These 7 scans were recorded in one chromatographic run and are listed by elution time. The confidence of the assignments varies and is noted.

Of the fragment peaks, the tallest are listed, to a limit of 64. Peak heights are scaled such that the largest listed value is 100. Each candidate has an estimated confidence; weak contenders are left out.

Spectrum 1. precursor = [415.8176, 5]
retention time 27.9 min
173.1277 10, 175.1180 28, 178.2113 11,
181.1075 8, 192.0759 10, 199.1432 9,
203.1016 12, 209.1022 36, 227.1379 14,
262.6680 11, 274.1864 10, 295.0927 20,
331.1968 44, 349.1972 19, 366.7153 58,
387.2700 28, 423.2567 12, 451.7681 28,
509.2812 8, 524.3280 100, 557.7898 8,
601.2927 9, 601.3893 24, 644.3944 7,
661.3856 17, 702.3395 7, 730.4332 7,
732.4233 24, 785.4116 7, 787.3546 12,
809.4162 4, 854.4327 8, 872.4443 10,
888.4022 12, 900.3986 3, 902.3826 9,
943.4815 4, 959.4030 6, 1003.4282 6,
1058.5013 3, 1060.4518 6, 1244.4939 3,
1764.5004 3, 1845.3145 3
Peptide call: [+57.0215]-LTLRDESADDGIAHHLVR
Assignment confidence: 0.60
Close rivals: LTLRDE[+57.0215]SADDGIAHHLVR (prob. 0.05)
These differ only in where the modification sits.
Precursor neutral mass: 2074.052 Da
Identified fragments for the leading candidate: 524.3280 (y4), 366.7153 (y6^2+), 331.1968 (y5^2+), 209.1022 (internal-AH), 175.1180 (y1), 387.2700 (y3), 451.7681 (y8^2+), 732.4233 (y6), 661.3856 (y5), 423.2567 (y7^2+), 262.6680 (y4^2+), 274.1864 (y2), 872.4443 (b7), 601.2927 (b16^3+), 557.7898 (y10-H2O^2+), 509.2812 (y9^2+), 181.1075 (internal-AH-CO), 854.4327 (b7-H2O), 785.4116 (b6), 943.4815 (b8), 1058.5013 (b9)

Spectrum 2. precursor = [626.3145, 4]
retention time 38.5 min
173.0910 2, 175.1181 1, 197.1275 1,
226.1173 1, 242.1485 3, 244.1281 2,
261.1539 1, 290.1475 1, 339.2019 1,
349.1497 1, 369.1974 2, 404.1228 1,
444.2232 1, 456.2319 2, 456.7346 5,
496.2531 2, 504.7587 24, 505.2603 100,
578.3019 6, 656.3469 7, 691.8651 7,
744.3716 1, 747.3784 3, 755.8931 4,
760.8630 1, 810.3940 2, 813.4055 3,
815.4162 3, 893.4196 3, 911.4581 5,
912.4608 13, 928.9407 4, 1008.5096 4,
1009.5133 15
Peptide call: TAAAFALAC[+57.0215]DQAGVPLQRYEH[+57.0215]R
Assignment confidence: 0.75
Precursor neutral mass: 2501.229 Da
Identified fragments: 912.4608 (b18-H2O^2+), 656.3469 (y10^2+), 691.8651 (y11^2+), 578.3019 (y8^2+), 755.8931 (y12^2+), 928.9407 (y15^2+), 813.4055 (y13^2+), 893.4196 (y14^2+), 747.3784 (y12-NH3^2+), 173.0910 (b2), 369.1974 (y2), 244.1281 (b3), 339.2019 (internal-PLQ), 175.1181 (y1), 226.1173 (b3-H2O), 444.2232 (b5-H2O), 290.1475 (internal-AAF), 404.1228 (internal-C[+57.0215]DQ)

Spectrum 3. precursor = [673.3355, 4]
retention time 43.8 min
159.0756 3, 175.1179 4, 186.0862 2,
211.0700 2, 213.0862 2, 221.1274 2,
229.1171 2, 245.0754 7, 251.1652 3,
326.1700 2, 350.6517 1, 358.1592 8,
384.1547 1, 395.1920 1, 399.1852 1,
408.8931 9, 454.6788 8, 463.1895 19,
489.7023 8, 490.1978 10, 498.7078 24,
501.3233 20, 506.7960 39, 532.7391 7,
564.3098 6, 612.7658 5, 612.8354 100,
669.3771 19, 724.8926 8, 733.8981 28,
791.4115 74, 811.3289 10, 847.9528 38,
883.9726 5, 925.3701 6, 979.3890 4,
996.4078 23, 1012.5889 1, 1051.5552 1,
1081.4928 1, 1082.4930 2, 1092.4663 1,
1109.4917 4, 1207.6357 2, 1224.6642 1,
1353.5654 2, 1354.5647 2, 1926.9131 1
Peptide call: ASN[+0.9840]GHSAGQNAIDELPDISPVDGIRR
Assignment confidence: 0.75
Close rivals: ASNGHSAGQ[+0.9840]NAIDELPDISPVDGIRR (prob. 0.05)
These differ only in where the modification sits.
Precursor neutral mass: 2689.313 Da
Identified fragments for the leading candidate: 612.8354 (y11^2+), 791.4115 (y14^2+), 506.7960 (y9^2+), 847.9528 (y15^2+), 733.8981 (y13^2+), 498.7078 (b11^2+), 996.4078 (b11), 501.3233 (y4), 669.3771 (y12^2+), 463.1895 (b10^2+), 811.3289 (b9), 490.1978 (b11-NH3^2+), 408.8931 (y11^3+), 358.1592 (internal-IDE), 724.8926 (y13-H2O^2+), 454.6788 (b10-NH3^2+), 489.7023 (b11-H2O^2+), 245.0754 (internal-DE), 925.3701 (b10), 564.3098 (y10^2+), 612.7658 (b13^2+), 1109.4917 (b12), 175.1179 (y1), 979.3890 (b11-NH3), 251.1652 (y4^2+), 159.0756 (b2), 326.1700 (internal-LPD), 229.1171 (internal-ID), 1354.5647 (b14 isotope), 186.0862 (internal-GQ), 1207.6357 (y11-NH3), 213.0862 (internal-PD), 1353.5654 (b14), 399.1852 (internal-SPVD), 1224.6642 (y11), 1012.5889 (y9), 1081.4928 (a12), 1092.4663 (b12-NH3)

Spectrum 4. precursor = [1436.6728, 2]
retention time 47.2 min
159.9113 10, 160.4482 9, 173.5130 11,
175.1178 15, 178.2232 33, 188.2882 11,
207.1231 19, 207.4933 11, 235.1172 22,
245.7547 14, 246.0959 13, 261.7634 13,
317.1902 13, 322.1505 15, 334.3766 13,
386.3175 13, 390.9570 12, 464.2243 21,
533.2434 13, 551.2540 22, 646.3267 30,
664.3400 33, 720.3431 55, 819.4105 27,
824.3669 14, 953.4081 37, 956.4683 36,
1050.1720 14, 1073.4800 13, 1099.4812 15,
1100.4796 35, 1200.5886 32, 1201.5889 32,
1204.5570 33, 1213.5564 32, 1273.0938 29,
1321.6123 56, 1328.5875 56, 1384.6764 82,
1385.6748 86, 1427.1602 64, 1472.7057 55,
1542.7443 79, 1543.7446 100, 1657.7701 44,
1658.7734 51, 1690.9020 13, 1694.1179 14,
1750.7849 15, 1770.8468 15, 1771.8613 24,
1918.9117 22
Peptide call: AASPHSLC[+57.0215]EFIDASPSPFHVC[+57.0215]ATAAAR via the M+2 peak
Assignment confidence: 0.99
Monoisotopic mass: 2869.3276 Da
Precursor neutral mass: 2871.331 Da (M+2 peak)
Identified fragments: 1543.7446 (y15 isotope), 1385.6748 (y13 isotope), 1384.6764 (y13), 1542.7443 (y15), 1427.1602 (p-NH3^2+), 1328.5875 (b12), 720.3431 (y7), 1658.7734 (y16 isotope), 1657.7701 (y16), 953.4081 (b9), 956.4683 (y9), 1100.4796 (b10), 664.3400 (b7), 1201.5889 (y11 isotope), 1200.5886 (y11), 1213.5564 (b11), 646.3267 (b7-H2O), 819.4105 (y8), 1771.8613 (y17 isotope), 551.2540 (b6), 235.1172 (internal-PH), 464.2243 (b5), 207.1231 (internal-PH-CO), 175.1178 (y1), 1770.8468 (y17), 322.1505 (internal-SPH), 824.3669 (b8), 317.1902 (y3), 533.2434 (b6-H2O)

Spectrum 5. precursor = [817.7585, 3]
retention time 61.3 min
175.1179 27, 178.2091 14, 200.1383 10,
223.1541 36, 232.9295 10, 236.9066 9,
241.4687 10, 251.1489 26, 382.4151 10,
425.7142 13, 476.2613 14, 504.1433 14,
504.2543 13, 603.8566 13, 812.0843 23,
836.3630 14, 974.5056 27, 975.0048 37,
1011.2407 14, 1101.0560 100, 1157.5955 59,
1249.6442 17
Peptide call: HLN[-17.0265]GVWGLGERPGVFIEFVADR
Assignment confidence: 0.40
Precursor neutral mass: 2450.254 Da
Identified fragments: 1101.0560 (y20^2+), 1157.5955 (y21^2+), 975.0048 (y17^2+ isotope), 223.1541 (a2), 175.1179 (y1), 974.5056 (y17^2+), 251.1489 (b2), 812.0843 (p-NH3^3+), 1249.6442 (y11), 476.2613 (a5), 504.2543 (b5)

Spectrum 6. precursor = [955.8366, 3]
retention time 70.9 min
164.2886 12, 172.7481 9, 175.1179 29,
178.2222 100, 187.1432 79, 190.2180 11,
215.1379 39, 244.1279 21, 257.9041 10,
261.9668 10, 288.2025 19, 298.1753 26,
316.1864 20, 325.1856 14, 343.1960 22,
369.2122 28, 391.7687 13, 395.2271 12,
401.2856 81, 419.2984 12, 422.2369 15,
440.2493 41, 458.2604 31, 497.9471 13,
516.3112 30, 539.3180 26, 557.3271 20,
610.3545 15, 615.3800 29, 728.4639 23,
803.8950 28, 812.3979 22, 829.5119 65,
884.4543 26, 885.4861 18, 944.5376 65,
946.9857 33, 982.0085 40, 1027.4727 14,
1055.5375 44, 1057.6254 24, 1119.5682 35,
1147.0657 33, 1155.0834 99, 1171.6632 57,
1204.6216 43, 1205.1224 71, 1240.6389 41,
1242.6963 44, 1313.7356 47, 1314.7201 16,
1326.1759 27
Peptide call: TLTAAVAQFAPSEDKAANLDTIVDLLR with a sodium ion in place of a proton (+21.982 Da); the site is not settled
Assignment confidence: 0.90
Precursor neutral mass: 2864.488 Da
Identified fragments: 1155.0834 (y21^2+), 401.2856 (y3), 187.1432 (a2), 1205.1224 (y22^2+ isotope), 944.5376 (y8), 829.5119 (y7), 1171.6632 (y10), 1313.7356 (y12), 1242.6963 (y11), 1055.5375 (y19^2+), 1204.6216 (y22^2+), 440.2493 (b5-H2O), 982.0085 (y18^2+), 215.1379 (b2), 1119.5682 (y20^2+), 458.2604 (b5), 516.3112 (y4), 615.3800 (y5), 175.1179 (y1), 369.2122 (b4-H2O), 803.8950 (b16-NH3^2+), 1326.1759 (y25^2+), 298.1753 (b3-H2O), 539.3180 (b6-H2O), 884.4543 (y25^3+), 1057.6254 (y9), 728.4639 (y6), 812.3979 (b16^2+), 343.1960 (internal-TAAV), 244.1279 (internal-DK), 316.1864 (b3), 557.3271 (b6), 288.2025 (y2), 885.4861 (b9-H2O), 610.3545 (b7-H2O)

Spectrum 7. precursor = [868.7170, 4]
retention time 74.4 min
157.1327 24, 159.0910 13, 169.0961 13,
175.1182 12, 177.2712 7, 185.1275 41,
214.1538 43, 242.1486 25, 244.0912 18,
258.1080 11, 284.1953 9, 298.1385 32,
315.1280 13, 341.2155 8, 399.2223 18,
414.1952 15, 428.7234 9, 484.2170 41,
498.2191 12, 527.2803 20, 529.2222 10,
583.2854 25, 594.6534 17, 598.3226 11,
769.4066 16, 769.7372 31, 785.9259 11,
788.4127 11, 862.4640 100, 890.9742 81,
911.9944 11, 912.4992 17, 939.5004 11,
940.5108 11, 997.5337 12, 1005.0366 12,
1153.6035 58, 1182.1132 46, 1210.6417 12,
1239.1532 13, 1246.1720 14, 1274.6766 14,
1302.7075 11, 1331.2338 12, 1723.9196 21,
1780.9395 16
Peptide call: no reliable match
Precursor neutral mass: 3470.839 Da

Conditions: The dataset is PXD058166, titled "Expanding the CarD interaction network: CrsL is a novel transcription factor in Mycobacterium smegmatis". The sample was sourced from Mycolicibacterium smegmatis. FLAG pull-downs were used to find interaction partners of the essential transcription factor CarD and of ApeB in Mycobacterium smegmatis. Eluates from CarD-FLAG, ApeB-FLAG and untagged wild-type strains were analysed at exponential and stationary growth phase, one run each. Protein cleavage by trypsin. Measured on Orbitrap Fusion Lumos (HCD).